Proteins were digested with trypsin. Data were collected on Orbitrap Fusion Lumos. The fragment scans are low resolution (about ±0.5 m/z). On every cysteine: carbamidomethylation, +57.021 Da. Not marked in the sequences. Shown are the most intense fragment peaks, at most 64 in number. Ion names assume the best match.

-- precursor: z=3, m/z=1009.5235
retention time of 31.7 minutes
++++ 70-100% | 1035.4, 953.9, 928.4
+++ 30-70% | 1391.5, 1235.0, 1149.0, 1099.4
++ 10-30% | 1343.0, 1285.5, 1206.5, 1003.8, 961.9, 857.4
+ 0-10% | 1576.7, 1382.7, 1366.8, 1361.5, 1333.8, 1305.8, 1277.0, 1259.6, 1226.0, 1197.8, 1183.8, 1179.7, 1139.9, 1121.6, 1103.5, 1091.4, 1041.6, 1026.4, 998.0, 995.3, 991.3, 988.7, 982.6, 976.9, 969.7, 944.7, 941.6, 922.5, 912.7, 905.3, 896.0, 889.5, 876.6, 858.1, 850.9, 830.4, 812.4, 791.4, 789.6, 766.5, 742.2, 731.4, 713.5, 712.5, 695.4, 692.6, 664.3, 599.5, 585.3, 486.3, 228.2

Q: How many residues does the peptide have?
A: 30 amino acid residues.

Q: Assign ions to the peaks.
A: 599.5 -> y12^2+, 692.6 -> y14^2+, 695.4 -> y8-NH3, 712.5 -> y8, 731.4 -> b8, 742.2 -> y15^2+, 791.4 -> y16^2+, 812.4 -> b9-H2O, 830.4 -> b9, 850.9 -> b17^2+, 857.4 -> y25^3+, 953.9 -> y19^2+, 961.9 -> y28^3+, 1003.8 -> parent-H2O^3+, 1035.4 -> y20^2+, 1041.6 -> y11, 1099.4 -> y21^2+, 1103.5 -> b11-H2O, 1121.6 -> b11, 1149.0 -> y22^2+, 1179.7 -> y12-H2O, 1206.5 -> y23^2+ or b23^2+, 1235.0 -> y24^2+, 1285.5 -> y25^2+, 1343.0 -> y26^2+, 1366.8 -> y14-NH3, 1391.5 -> y27^2+

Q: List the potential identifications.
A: {"GSTPDTGDVKYPVQVVGERESLPAAGLAGR": "confident, 99%"}